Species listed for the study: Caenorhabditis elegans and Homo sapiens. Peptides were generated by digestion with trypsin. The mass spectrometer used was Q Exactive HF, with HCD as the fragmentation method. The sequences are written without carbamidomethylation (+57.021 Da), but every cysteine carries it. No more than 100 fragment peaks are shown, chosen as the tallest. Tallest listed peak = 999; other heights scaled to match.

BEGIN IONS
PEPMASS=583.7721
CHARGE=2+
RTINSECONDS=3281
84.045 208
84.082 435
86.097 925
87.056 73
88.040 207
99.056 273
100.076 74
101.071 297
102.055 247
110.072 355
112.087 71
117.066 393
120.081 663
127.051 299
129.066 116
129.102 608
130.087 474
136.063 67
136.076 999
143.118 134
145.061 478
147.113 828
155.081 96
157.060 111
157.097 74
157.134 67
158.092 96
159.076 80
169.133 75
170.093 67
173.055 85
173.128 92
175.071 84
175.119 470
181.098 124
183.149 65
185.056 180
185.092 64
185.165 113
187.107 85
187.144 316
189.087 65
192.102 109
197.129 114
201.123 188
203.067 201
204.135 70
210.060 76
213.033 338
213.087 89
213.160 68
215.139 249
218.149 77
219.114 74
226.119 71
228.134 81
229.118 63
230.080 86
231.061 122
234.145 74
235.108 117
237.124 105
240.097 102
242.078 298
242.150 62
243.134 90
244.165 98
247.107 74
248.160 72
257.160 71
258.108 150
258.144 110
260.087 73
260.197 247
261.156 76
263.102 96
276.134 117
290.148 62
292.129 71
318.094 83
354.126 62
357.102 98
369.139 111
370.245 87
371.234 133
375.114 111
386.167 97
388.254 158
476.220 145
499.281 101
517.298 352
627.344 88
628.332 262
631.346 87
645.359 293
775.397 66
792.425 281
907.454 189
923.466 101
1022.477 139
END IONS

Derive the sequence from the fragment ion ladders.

The precursor has m/z 583.7721 and charge 2+, which gives a neutral mass of 1165.530 Da.

y ions: C-terminus first, starting mass water plus a proton (19.018):
y1 147.113: +128.095 = K
y2 260.197: +113.084 = L/I
y3 388.254: +128.057 = Q
y4 517.298: +129.044 = E
y5 645.359: +128.061 = Q
y6 792.425: +147.066 = F
y7 907.454: +115.029 = D
y8 1022.477: +115.023 = D
Whole peptide (MH+) minus the last y ion: 144.06 = a gap that fits G + S (order open)

For the b series, read from the N-terminus and start from a proton (1.007):
b2 145.061: +144.054 = a gap that fits G + S (order open)
b3 260.087: +115.026 = D
b4 375.114: +115.027 = D

Putting the steps together: <144.054>DDFQEQLK. This is not a full sequence. Any L could be I.

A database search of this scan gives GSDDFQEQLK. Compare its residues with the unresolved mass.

GS accounts for the 144.054 gap (calc. 144.053).
Its calculated mass is 1165.525 Da, and the precursor gives 1165.530.

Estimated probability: 99%
Assignments:
| m/z | ion |
|---|---|
| 84.045 | imm E-H2O |
| 84.082 | imm K-NH3 |
| 86.097 | imm L/I |
| 88.040 | imm D |
| 101.071 | imm Q |
| 102.055 | imm E |
| 117.066 | a_2+ |
| 120.081 | imm F |
| 127.051 | b_2-H2O+ |
| 129.102 | y_1-H2O+ |
| 130.087 | y_1-NH3+ |
| 145.061 | b_2+ |
| 147.113 | y_1+ |
| 242.078 | b_3-H2O+ |
| 260.087 | b_3+ |
| 260.197 | y_2+ |
| 318.094 | internal SDD |
| 357.102 | b_4-H2O+ |
| 370.245 | y_3-H2O+ |
| 375.114 | b_4+ |
| 386.167 | internal QEQ |
| 388.254 | y_3+ |
| 517.298 | y_4+ |
| 627.344 | y_5-H2O+ |
| 628.332 | y_5-NH3+ |
| 645.359 | y_5+ |
| 775.397 | y_6-NH3+ |
| 792.425 | y_6+ |
| 907.454 | y_7+ |
| 1022.477 | y_8+ |